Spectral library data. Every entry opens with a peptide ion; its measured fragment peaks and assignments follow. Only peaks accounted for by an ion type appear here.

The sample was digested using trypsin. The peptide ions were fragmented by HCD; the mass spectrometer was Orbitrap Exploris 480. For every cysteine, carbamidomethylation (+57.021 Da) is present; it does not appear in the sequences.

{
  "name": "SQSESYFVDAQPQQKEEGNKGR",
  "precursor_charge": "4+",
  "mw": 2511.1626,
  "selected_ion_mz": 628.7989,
  "mz": [101.0712,102.0552,120.0811,136.0760,189.0874,199.0715,216.0981,217.0811,223.1077,226.1186,251.1027,286.1033,304.1144,398.1729,424.2222,561.9514,610.9764,624.2990,635.8296,690.8555,691.3470,694.3409,699.8591,735.3791,784.3807,789.3814,792.8912,811.3286,842.4255,915.9606,917.4776,997.4922,1041.0112,1270.6533],
  "abundance": [10,10,40,15,12,10,44,17,10,6,7,8,9,6,12,5,7,7,100,7,16,6,7,26,10,6,79,6,55,46,9,11,18,13],
  "assignment": ["imm(Q)","imm(E)","imm(F)","imm(Y)","int(SE-28)","b2-17","b2","int(SE)","int(SY-28)","int(QP)","int(SY)","b3-17","int(SES)","int(SYF)","y11^3","y15^3","y16^3","parent-18^4","y11^2","y12-18^2","y12-17^2","y18^3","y12^2","y13^2","y14-17^2","y7","y14^2","b7-18","y15^2","y16^2","y8","y17^2","y18^2","y11"]
}
Posterior probability: 99%